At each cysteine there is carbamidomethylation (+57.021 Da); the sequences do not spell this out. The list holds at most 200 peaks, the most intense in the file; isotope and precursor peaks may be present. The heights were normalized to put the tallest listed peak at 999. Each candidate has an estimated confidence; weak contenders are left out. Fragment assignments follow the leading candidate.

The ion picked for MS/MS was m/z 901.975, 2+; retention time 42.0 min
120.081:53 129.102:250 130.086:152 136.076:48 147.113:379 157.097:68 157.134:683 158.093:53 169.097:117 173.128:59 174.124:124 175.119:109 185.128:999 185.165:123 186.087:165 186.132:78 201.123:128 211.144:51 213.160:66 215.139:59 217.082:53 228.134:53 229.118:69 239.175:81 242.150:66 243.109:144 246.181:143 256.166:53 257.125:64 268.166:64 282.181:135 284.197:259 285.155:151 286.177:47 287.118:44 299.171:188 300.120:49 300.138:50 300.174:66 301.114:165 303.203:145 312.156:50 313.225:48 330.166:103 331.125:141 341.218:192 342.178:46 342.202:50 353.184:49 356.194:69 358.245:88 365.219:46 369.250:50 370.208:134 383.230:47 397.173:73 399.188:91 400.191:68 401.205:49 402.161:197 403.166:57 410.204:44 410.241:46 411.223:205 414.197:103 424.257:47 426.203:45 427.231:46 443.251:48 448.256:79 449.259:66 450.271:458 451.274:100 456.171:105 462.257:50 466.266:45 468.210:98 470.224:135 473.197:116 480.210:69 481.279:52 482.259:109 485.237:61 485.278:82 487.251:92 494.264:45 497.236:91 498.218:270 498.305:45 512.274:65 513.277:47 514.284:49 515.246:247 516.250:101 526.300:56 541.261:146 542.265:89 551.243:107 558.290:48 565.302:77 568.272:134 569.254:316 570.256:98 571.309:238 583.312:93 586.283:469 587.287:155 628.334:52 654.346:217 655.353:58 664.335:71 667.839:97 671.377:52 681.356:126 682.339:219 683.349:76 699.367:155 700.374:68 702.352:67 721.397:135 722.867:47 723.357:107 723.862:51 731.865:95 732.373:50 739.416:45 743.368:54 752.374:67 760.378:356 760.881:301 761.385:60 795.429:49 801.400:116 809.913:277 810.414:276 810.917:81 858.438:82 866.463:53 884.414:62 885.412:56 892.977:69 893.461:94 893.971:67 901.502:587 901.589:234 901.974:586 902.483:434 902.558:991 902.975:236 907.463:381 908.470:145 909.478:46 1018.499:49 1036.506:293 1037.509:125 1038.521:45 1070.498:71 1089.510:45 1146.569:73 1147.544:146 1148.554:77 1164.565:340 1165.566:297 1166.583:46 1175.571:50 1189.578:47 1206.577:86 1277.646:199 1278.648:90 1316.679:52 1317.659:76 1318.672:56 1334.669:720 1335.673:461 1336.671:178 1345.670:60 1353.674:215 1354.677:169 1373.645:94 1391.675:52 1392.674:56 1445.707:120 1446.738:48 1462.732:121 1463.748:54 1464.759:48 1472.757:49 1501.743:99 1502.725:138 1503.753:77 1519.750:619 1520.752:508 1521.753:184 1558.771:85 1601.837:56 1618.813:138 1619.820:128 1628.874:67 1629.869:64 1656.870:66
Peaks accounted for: {"147.113": "y1", "246.181": "y2", "303.203": "y3", "450.271": "y4", "565.302": "y5", "721.397": "y6", "907.463": "y8", "1036.506": "y9", "1164.565": "y10", "1277.646": "y11", "1334.669": "y12", "667.839": "y12^2", "1462.732": "y13", "731.865": "y13^2", "1519.750": "y14", "760.378": "y14^2", "1618.813": "y15", "809.913": "y15^2", "866.463": "y16^2", "185.128": "b2", "284.197": "b3", "341.218": "b4", "526.300": "b6", "1353.674": "b13", "129.102": "y1-18", "130.086": "y1-17", "286.177": "y3-17", "1018.499": "y9-18", "1147.544": "y10-17", "1445.707": "y13-17", "722.867": "y13-18^2", "723.357": "y13-17^2", "1501.743": "y14-18", "1502.725": "y14-17", "801.400": "y15-17^2", "157.134": "a2", "313.225": "a4", "498.305": "a6", "893.461": "precursor-17^2", "901.974": "precursor^2", "157.097": "int(VG)", "158.093": "int(GQ-28)", "185.165": "int(LV-28)", "186.087": "int(GQ)", "213.160": "int(LV)", "242.150": "int(LQ)", "243.109": "int(GQG)", "285.155": "int(VGQ)", "299.171": "int(QGL)", "342.178": "int(VGQG)", "356.194": "int(GQGL)", "427.231": "int(QGLQ)", "120.081": "immonium F", "186.132": "b2 13C", "300.174": "int(QGL) 13C", "451.274": "y4 13C", "723.862": "y13-17^2 13C", "732.373": "y13^2 13C", "760.881": "y14^2 13C", "761.385": "y14^2 13C2", "810.414": "y15^2 13C", "810.917": "y15^2 13C2", "902.483": "precursor^2 13C", "908.470": "y8 13C", "909.478": "y8 13C2", "1037.509": "y9 13C", "1038.521": "y9 13C2", "1148.554": "y10-17 13C", "1165.566": "y10 13C", "1278.648": "y11 13C", "1335.673": "y12 13C", "1336.671": "y12 13C2", "1354.677": "b13 13C", "1520.752": "y14 13C", "1521.753": "y14 13C2", "1619.820": "y15 13C"}
Matches: {"ALVGQGLQEGERDFGVK": "99%"}
PTMs: none
Elemental formula: C78H127N23O26
Cleavages seen: 15 of 16
Protein match: Adenosine deaminase (ADA, P00813)
Residues: 131-147
Protein's organism: Homo sapiens
Measured neutral mass: 1801.935 Da

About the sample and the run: The sample was taken from Homo sapiens. Experimental condition: clinical group: histologically normal; time: adult; material: monocytes; extract: basic reversed-phase peptide fractionation; method: basic reversed-phase fractionation, LTQ Orbitrap Elite; fraction: 05. Which fragmentation method? HCD.